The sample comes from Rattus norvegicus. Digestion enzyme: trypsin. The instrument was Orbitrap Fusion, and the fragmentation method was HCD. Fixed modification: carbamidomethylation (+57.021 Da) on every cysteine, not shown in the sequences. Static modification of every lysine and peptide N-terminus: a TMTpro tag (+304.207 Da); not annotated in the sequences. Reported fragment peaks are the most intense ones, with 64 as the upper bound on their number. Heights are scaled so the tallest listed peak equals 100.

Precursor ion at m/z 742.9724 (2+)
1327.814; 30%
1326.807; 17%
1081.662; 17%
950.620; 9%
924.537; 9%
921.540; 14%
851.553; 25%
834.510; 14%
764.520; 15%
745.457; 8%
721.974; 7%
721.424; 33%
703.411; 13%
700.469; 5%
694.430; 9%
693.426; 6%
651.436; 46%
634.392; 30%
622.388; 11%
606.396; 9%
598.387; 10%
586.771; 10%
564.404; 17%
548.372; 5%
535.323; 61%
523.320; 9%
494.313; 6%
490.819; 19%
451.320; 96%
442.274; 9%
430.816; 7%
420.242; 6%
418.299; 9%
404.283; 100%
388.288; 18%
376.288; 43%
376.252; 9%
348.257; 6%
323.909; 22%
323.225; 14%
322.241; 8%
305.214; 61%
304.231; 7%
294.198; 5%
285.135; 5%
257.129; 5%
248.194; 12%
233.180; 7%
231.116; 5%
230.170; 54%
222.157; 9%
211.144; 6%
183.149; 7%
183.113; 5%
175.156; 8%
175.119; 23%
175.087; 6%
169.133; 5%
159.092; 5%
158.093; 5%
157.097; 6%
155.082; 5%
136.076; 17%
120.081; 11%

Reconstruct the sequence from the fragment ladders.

Precursor neutral mass is 1483.930 Da (m/z 742.9724, charge state 2+).

y ions in order from the C-terminus, measured from water plus a proton (19.018):
y1 451.320: +432.302 = K(+304.21)
y2 564.404: +113.084 = L/I
y3 651.436: +87.032 = S
y4 764.520: +113.084 = L/I
y5 851.553: +87.033 = S
y6 950.620: +99.067 = V
y7 1081.662: +131.042 = M
From the last y ion up to MH+: 403.28 = V with the terminal +304.21

b ions: N-terminus first, starting mass one proton (1.007):
b1 404.283: +403.276 = V with the terminal +304.21
b2 535.323: +131.040 = M
b3 634.392: +99.069 = V
b4 721.424: +87.032 = S
b5 834.510: +113.086 = L/I
b6 921.540: +87.030 = S
Last b ion to whole peptide (MH+, less water): 545.39 = a gap that fits K(+304.21) + L/I (order open)

Calculated mass 1483.929 Da; matched peptide VMVSISLK. The steps do not tell L from I, so the letters chosen there are not shown by the ladders.

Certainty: 99%
Peak labels:
231.116 → internal MV
305.214 → whole tag
376.288 → a1
404.283 → b1
451.320 → y1
535.323 → b2
564.404 → y2
606.396 → a3
634.392 → b3
651.436 → y3
693.426 → a4
703.411 → b4-H2O
721.424 → b4
764.520 → y4
834.510 → b5
851.553 → y5
921.540 → b6
950.620 → y6
1081.662 → y7